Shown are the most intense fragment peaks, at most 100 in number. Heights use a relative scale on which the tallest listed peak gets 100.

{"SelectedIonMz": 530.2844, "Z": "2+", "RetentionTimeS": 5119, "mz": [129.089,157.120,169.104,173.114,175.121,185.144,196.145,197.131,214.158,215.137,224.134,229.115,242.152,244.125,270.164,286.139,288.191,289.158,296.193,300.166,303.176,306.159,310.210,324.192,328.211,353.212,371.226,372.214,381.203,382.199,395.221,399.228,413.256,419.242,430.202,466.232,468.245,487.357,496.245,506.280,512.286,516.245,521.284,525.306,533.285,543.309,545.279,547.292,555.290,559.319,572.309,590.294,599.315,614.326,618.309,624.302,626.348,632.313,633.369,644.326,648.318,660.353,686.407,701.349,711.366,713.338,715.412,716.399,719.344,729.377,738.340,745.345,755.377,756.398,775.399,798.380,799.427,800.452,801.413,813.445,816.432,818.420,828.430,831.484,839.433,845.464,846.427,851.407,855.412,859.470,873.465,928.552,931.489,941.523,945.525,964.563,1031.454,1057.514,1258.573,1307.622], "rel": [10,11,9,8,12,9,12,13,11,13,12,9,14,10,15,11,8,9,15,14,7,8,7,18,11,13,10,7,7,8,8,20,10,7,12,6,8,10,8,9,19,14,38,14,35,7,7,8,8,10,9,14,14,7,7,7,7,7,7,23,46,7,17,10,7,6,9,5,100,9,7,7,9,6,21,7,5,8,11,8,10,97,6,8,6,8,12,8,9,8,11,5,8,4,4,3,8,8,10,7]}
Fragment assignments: {"175.121": "y1", "214.158": "a2", "242.152": "b2", "286.139": "int(VAD)", "306.159": "y2", "324.192": "b3-NH3", "419.242": "y3", "521.284": "precursor-H2O^2", "533.285": "y4", "624.302": "b6-NH3", "648.318": "y5", "701.349": "y6-H2O", "719.344": "y6", "818.420": "y7", "931.489": "y8"}
Best candidate: QLVADNLMR
Confidence: very high, 99%
Mass error: -0.0 ppm
Backbone bonds with an ion: 8 of 8
Order taken from the database: none

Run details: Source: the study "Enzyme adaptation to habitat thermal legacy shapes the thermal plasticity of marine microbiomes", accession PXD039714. Recorded for this sample: organism: marine sediment microbial community; material: marine sediment proteome. enzyme=trypsin. Data were collected on TripleTOF 5600.